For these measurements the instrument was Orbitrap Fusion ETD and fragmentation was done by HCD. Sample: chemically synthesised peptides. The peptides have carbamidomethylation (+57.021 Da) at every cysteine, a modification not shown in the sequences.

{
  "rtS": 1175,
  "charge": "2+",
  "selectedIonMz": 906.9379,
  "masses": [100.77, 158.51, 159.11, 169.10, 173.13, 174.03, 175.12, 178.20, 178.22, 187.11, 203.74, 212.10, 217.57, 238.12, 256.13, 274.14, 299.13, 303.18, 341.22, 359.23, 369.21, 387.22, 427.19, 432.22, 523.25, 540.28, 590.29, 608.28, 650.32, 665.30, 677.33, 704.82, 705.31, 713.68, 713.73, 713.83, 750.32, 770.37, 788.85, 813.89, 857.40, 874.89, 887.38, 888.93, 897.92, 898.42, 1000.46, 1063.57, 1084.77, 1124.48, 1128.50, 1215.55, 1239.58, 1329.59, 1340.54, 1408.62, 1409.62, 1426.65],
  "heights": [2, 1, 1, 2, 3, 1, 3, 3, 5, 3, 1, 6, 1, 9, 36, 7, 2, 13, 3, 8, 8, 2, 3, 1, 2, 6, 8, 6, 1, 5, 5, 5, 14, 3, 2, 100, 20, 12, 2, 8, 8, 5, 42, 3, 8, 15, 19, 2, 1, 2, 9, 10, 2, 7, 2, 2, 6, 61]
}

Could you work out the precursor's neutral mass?
Subtract 1.00728 from the m/z and multiply the result by 2: 1811.861 Da.

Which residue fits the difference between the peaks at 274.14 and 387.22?
It works out to 113.08, which fits leucine or isoleucine (L/I) (residue mass 113.08).

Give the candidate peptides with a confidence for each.
VSSLPNSQIHCSAEQR (confidence 99%)

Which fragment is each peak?
y1 at 175.12, y2 at 303.18, y3 at 432.22, y5 at 590.29, y6 at 750.32, y7 at 887.38, y8 at 1000.46, y10 at 1215.55, y10 2+ at 608.28, y11 at 1329.59, y11 2+ at 665.30, y12 at 1426.65, y12 2+ at 713.83, y13 2+ at 770.37, y14 2+ at 813.89, y15 2+ at 857.40, b2 at 187.11, b3 at 274.14, b4 at 387.22, b10 at 1063.57, y12-H2O at 1408.62, y12-NH3 at 1409.62, y12-H2O 2+ at 704.82, y12-NH3 2+ at 705.31, b2-H2O at 169.10, b3-H2O at 256.13, b4-H2O at 369.21, a2 at 159.11, a4 at 359.23, precursor-H2O 2+ at 897.92, precursor-NH3 2+ at 898.42, internal PN at 212.10, internal PNS at 299.13, internal PNSQ at 427.19, internal PNSQI at 540.28, internal PNSQIH at 677.33

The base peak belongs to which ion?
The signal at m/z 713.83 is annotated y12 2+: the last 12 residues (PNSQIHCSAEQR), charge 2+.

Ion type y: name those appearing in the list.
y1, y2, y3, y5, y6, y7, y8, y10, y11, y12, y13, y14 and y15.

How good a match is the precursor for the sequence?
Theory gives m/z 906.9365; the error is then +1.5 ppm.

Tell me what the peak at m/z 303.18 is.
Peak m/z 303.18 -> y2: the last 2 residues (QR), charge 1+.